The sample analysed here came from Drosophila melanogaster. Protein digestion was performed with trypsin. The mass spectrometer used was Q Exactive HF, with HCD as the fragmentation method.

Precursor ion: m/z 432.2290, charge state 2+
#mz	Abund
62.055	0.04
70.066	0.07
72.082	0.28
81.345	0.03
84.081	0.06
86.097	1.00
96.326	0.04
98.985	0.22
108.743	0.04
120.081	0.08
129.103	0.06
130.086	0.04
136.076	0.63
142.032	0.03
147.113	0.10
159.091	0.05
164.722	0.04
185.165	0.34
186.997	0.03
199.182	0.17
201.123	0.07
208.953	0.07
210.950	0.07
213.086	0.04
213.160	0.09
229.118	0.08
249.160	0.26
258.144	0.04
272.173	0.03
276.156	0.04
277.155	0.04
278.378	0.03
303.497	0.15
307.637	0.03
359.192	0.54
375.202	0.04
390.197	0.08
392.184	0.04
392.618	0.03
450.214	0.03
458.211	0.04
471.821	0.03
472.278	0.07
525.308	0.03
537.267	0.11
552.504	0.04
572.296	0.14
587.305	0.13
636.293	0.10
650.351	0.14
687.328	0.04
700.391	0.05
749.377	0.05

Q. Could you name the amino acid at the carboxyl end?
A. Lysine, i.e. K.

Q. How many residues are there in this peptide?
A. 7 residues.

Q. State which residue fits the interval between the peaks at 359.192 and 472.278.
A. The gap is 113.086, which matches leucine or isoleucine (L/I), residue mass 113.084.

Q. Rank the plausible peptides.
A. YLDIPDK
Estimated probability: 0.99
Alternative assignments: n/a

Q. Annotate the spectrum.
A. 86.097 imm. L/I | 136.076 imm. Y | 359.192 y_3 | 249.160 a_2 | 587.305 y_5 | 147.113 y_1 | 229.118 internal-LD | 201.123 internal-LD-CO | 472.278 y_4 | 70.066 imm. P | 129.103 y_1-H2O | 84.081 imm. K-NH3 | 700.391 y_6 | 392.184 b_3 | 130.086 y_1-NH3 | 277.155 b_2 | 213.086 internal-PD

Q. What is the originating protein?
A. RE02581p (Nrd1, Q5U158), residues 49 to 55.